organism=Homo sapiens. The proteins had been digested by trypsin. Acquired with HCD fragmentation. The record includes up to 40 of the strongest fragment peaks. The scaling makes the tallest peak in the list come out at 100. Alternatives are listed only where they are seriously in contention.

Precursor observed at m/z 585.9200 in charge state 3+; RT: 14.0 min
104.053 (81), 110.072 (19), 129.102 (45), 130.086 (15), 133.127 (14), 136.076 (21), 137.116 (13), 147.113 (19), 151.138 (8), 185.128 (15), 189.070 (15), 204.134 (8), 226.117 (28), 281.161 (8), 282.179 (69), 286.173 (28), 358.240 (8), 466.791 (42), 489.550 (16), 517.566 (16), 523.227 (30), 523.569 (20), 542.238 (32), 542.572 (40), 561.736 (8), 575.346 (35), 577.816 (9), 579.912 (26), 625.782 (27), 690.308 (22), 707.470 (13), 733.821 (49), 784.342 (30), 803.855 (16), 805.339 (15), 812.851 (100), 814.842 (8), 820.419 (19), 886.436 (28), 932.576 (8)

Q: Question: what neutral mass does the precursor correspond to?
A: It is 1754.738 Da, since (m/z − 1.00728) × 3 gives that value.

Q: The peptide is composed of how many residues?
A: 15 residues in total.

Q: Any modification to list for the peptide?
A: Yes. The peptide carries the following: carbamidomethylation on C10 and carbamidomethylation on C13.

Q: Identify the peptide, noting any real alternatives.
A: MGTSEKDRPC[Carbamidomethyl]ETC[Carbamidomethyl]GK [near certain, 99%]

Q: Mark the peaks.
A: 147.113 = y1 | 204.134 = y2 | 561.736 = y9++ | 625.782 = y10++ | 690.308 = y11++ | 733.821 = y12++ | 489.550 = y12+++ | 784.342 = y13++ | 812.851 = y14++ | 542.238 = y14+++ | 189.070 = b2 | 129.102 = y1-H2O | 130.086 = y1-NH3 | 803.855 = y14-H2O++ | 579.912 = parent-H2O+++ | 104.053 = immonium M | 542.572 = y14+++ isotope